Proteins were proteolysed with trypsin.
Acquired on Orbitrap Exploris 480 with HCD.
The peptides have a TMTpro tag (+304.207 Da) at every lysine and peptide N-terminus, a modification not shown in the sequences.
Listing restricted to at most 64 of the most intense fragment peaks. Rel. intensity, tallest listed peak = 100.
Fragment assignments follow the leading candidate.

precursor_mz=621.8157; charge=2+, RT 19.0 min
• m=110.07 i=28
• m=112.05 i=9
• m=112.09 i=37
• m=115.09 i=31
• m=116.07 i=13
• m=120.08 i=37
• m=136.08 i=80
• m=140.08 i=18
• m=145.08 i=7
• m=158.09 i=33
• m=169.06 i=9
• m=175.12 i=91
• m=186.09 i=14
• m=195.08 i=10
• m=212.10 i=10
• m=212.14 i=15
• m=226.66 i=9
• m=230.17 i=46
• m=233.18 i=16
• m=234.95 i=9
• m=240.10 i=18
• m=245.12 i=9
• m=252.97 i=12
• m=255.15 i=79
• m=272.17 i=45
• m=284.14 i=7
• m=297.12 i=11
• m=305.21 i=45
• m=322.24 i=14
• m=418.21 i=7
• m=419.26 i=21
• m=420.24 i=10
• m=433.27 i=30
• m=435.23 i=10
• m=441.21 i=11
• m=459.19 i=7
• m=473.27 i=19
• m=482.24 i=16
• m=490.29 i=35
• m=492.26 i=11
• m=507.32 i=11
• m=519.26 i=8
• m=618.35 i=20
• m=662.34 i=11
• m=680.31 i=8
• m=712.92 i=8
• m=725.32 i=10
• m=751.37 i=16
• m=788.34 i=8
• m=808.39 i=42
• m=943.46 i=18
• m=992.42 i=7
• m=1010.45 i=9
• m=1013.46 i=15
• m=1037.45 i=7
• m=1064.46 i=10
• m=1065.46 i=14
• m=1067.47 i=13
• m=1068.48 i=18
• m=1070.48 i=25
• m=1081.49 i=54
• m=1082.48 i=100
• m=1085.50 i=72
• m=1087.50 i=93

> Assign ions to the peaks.
175.12 [y1] | 272.17 [y2] | 435.23 [y3] | 492.26 [y4] | 680.31 [y6] | 419.26 [b2] | 751.37 [b6] | 808.39 [b7] | 158.09 [y1-NH3] | 255.15 [y2-NH3] | 418.21 [y3-NH3] | 112.09 [R-NH3 immonium] | 136.08 [Y immonium] | 305.21 [whole tag]

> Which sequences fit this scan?
GGSGGMGYPR, 0.99

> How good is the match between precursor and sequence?
With a calculated m/z of 621.8146, the error comes to +1.7 ppm.